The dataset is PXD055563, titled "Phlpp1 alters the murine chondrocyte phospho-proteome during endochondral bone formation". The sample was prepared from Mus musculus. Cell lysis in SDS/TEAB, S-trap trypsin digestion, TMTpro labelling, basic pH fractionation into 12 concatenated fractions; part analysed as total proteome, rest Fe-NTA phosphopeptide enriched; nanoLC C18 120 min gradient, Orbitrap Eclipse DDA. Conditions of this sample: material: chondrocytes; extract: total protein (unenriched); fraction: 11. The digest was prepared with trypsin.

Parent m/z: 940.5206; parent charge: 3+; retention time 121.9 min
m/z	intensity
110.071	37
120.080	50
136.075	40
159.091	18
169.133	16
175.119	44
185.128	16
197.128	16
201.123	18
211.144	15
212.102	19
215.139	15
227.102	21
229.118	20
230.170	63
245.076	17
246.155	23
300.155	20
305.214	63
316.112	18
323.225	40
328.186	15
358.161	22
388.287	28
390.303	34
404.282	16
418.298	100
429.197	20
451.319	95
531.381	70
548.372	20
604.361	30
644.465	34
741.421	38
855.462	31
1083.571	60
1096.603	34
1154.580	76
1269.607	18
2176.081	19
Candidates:
#1 (tmtpro)-LLLPDDFK(tmtpro)DFNLLYEEAR - 0.90
Chemical formula: C119[13C]14H205N25[15N]4O37 | Theoretical neutral mass: 2818.5402 Da | Intensity explained: 42% | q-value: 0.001 | Protein: BTB/POZ domain-containing protein KCTD15 (Kctd15, Q8K0E1) | Observed mass: 2818.540 Da
Fragment assignments: imm. F (120.080); imm. Y (136.075); y1 (175.119); y2 (246.155); tag ion (305.214); a1 (390.303); b1 (418.298); b2 (531.381); b3 (644.465); y9 (1154.580); y10 (1269.607); y15 (2176.081)